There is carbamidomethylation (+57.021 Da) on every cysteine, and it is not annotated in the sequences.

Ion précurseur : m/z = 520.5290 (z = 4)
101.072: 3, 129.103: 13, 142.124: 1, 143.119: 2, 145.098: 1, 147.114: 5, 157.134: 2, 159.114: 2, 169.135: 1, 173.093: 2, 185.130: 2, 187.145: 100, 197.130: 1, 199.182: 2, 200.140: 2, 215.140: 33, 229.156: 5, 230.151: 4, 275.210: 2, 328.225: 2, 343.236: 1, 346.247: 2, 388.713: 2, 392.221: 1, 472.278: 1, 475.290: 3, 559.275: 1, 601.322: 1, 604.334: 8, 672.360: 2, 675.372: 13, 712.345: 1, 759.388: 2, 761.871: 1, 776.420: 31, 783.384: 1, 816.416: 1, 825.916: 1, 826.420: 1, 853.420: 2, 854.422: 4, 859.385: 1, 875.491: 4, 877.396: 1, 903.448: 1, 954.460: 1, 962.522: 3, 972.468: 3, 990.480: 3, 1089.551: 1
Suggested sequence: TLITKEEASGSSVTAEEAKK
Chance of being right: 99%
Mods: none
Chemical formula: C87H151N23O35
Monoisotopic mass: 2078.0743 Da
Explained intensity: 84%
Backbone bonds with an ion: 13 of 19
Protein match: X-ray repair cross-complementing protein 5 (XRCC5, P13010)
Location: 684-703
Taxon: Homo sapiens
Peak annotations:
129.103 → y1-H2O
145.098 → TA-CO internal
147.114 → y1
173.093 → TA internal
187.145 → a2
197.130 → b2-H2O
200.140 → AK internal
215.140 → b2
230.151 → TK internal
275.210 → y2
328.225 → b3
343.236 → ITK internal
346.247 → y3
388.713 → y7++
472.278 → ITKE internal
475.290 → y4
604.334 → y5
675.372 → y6
759.388 → y7-NH3
761.871 → y15++
776.420 → y7
825.916 → y16++
826.420 → y16++ isotope
875.491 → y8
962.522 → y9
1089.551 → y11-NH3

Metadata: Source species: Homo sapiens. Conditions of this sample: clinical group: histologically normal; time: adult; material: B cells; extract: basic reversed-phase peptide fractionation; method: basic reversed-phase fractionation, LTQ Orbitrap Velos; fraction: 08. Dissociation method: HCD.